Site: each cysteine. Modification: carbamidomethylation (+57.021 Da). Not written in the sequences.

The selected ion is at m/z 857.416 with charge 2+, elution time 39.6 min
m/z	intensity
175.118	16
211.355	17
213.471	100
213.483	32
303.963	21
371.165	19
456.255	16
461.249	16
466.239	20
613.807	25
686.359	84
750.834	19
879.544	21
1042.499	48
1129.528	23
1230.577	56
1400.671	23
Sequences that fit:
1. GGGAAGLTSGGGGQPQWQK (confidence 0.90)
Modified residues: none
Molecular formula: C72H112N24O25
Calculated mass: 1712.8230 Da
Cleavages seen: 7 of 18
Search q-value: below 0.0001
From protein: SH2B adapter protein 1 (Sh2b1, Q91ZM2)
Neutral mass: 1712.817 Da
Order taken from the database: G1-A5, G10-Q14, P15-Q16, W17-K19
Peak annotations: 461.249 y3 +WQK, 686.359 y5 +PQ, 1042.499 y10, 1129.528 y11 +S, 1230.577 y12 +T, 1400.671 y14 +GL, 371.165 b6, 466.239 b7-H2O

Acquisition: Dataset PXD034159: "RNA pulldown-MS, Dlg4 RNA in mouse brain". Species: Mus musculus. Protease used: trypsin. Instrument for these spectra: Q Exactive HF.